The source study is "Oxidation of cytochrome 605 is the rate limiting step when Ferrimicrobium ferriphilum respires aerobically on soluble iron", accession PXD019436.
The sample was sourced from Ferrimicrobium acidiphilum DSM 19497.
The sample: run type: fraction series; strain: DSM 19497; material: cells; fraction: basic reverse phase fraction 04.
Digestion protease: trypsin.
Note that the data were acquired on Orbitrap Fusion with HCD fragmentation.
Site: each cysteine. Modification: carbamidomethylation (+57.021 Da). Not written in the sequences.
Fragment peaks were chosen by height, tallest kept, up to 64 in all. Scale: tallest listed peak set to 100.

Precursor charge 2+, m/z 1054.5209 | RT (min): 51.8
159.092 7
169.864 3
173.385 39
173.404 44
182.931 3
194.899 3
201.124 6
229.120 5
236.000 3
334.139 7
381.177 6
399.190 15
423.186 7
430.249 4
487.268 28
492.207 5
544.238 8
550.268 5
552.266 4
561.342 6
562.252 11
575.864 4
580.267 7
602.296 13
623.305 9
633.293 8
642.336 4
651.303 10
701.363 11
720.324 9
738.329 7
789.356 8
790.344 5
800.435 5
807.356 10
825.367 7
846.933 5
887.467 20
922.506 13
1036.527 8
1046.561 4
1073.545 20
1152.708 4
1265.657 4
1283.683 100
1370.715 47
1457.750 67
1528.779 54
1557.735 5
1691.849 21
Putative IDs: {"N[Deamidated]LSTYASSPIWSVVDGPWK": 0.98}
Mods: deamidation on N1
Chemical formula: C98H142N22O30
Precursor error: +0.5 ppm
Bonds covered: 13 of 18
Species: Ferrimicrobium acidiphilum
Neutral mass: 2107.027 Da
Explained peaks:
159.092 → W immonium
201.124 → a2
229.120 → b2
399.190 → b4-H2O
423.186 → int. STYA
430.249 → y3
487.268 → y4
552.266 → a5
562.252 → b5-H2O
580.267 → b5
602.296 → y5
623.305 → a6
633.293 → b6-H2O
651.303 → b6
701.363 → y6
720.324 → b7-H2O
738.329 → b7
800.435 → y7
807.356 → b8-H2O
825.367 → b8
887.467 → y8
1073.545 → y9
1283.683 → y11
1370.715 → y12
1457.750 → y13
1528.779 → y14
1691.849 → y15